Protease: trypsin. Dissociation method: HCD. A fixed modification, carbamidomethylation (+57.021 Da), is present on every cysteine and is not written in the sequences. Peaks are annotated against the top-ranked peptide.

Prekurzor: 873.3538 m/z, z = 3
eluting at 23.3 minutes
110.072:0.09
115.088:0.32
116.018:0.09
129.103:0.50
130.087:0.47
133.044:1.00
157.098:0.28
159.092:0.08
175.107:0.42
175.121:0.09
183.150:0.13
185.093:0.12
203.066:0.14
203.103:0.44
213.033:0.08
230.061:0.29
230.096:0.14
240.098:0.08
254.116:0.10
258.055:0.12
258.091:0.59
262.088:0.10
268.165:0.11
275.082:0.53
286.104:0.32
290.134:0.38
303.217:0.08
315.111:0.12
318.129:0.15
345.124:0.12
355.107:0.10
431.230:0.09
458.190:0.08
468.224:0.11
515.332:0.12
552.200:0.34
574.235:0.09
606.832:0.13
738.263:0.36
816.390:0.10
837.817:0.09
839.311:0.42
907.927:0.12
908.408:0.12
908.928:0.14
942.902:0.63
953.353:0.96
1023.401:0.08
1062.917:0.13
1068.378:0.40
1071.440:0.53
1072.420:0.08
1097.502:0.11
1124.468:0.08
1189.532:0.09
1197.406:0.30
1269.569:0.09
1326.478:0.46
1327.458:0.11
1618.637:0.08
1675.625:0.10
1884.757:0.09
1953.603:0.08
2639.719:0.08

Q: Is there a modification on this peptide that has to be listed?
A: Yes, the peptide carries deamidation on N14.

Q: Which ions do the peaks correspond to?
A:
175.121,y1
552.200,y4
738.263,y6
839.311,y7
953.353,y8
1068.378,y9
1197.406,y10
1326.478,y11
837.817,y14²⁺
1884.757,y16
942.902,y16²⁺
1071.440,y18²⁺
203.103,b2
574.235,b5
1062.917,y18-NH3²⁺
185.093,b2-H2O
345.124,b3-H2O
175.107,a2
230.096,int(PC-CO)
258.091,int(PC)
268.165,int(PLG)
275.082,int(CN)
431.230,int(PLGY)
468.224,int(PCPL)
133.044,Imm-C(cam)

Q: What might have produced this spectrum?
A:
1) TTCNPCPLGYKEEN(+0.98)NTGECCGR | near certain, 98%

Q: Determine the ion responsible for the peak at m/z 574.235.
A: It is b5 at m/z 574.235: the first 5 residues (TTCNP), charge 1+.